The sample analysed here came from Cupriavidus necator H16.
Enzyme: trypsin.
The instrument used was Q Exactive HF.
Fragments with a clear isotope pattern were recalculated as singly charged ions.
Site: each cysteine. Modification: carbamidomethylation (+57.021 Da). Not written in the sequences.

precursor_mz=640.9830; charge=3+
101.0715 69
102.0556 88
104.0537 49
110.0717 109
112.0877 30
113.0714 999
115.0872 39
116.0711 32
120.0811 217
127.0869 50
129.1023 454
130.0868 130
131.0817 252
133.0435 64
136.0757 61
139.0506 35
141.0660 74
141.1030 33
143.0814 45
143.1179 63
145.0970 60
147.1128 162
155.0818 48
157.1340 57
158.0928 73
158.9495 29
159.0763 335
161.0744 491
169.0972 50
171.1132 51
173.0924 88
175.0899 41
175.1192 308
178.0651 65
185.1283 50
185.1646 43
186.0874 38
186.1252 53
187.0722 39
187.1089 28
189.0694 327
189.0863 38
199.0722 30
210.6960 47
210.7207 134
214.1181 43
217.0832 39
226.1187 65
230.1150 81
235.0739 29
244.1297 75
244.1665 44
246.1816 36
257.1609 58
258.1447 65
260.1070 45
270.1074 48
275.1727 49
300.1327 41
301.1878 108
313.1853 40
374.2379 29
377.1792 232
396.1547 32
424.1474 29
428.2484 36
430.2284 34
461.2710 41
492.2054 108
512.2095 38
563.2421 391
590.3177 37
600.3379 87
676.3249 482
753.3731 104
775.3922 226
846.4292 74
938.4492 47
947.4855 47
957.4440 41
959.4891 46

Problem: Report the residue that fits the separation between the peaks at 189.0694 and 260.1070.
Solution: Taking the difference yields 71.0376, in agreement with alanine (A), residue mass 71.0371.

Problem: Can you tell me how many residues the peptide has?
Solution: Residue count: 18.

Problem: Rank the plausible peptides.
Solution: GMADKLDKDTAVLADSDR, probability 99%

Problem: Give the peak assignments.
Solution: 104.0537: imm(M), 112.0877: imm(R-NH3), 158.0928: y1-NH3, 161.0744: a2, 175.1192: y1, 189.0694: b2, 260.1070: b3, 377.1792: y3, 428.2484: int(ADKL), 430.2284: b8(2+), 492.2054: y4, 563.2421: y5, 676.3249: y6, 775.3922: y7, 846.4292: y8, 947.4855: y9, 957.4440: b9-NH3

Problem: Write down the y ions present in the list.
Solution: y1, y3, y4, y5, y6, y7, y8 and y9.

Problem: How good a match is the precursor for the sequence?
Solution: The theoretical m/z is 640.9826, which gives an error of +0.7 ppm.